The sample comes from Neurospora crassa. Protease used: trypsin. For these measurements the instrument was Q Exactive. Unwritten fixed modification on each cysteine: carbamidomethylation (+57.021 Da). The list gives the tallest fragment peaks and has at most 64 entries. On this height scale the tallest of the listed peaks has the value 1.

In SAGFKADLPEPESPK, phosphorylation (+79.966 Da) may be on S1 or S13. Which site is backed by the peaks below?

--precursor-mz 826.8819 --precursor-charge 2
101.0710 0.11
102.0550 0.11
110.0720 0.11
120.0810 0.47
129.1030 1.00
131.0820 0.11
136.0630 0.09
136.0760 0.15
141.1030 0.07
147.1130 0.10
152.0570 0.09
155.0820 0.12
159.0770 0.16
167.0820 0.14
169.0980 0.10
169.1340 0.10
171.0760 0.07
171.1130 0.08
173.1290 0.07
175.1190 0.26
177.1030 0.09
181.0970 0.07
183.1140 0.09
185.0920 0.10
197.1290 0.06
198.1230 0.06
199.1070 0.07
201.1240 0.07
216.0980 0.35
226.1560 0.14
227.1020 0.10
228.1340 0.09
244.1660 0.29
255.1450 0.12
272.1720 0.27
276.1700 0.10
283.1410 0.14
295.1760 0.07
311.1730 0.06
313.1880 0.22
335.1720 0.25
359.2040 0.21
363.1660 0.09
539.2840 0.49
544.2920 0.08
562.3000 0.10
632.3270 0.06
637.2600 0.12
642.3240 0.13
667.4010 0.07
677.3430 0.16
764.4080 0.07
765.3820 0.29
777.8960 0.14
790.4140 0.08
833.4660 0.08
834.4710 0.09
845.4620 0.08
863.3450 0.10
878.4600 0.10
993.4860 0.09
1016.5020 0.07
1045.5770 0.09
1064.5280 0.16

A fit to b_2 at 159.0770, b_3 at 216.0980 and y_5 at 637.2600 is obtained with S13 and not with S1. Position of the modification: S13. Written out: SAGFKADLPEPES(ph)PK.

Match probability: 99%
Ions assigned: imm(E) at 102.0550; imm(F) at 120.0810; y_1-H2O at 129.1030; a_2 at 131.0820; y_1 at 147.1130; b_2 at 159.0770; b_3 at 216.0980; y_2-H2O at 226.1560; y_2 at 244.1660; y_3-H3PO4 at 313.1880; a_4 at 335.1720; b_4 at 363.1660; y_5-H3PO4 at 539.2840; b_6-H2O at 544.2920; b_6 at 562.3000; y_5 at 637.2600; y_7-H3PO4 at 765.3820; precursor-H3PO4²⁺ at 777.8960; b_8 at 790.4140; y_7 at 863.3450; y_8-H3PO4 at 878.4600; y_9-H3PO4 at 993.4860; b_10 at 1016.5020; y_10-H3PO4 at 1064.5280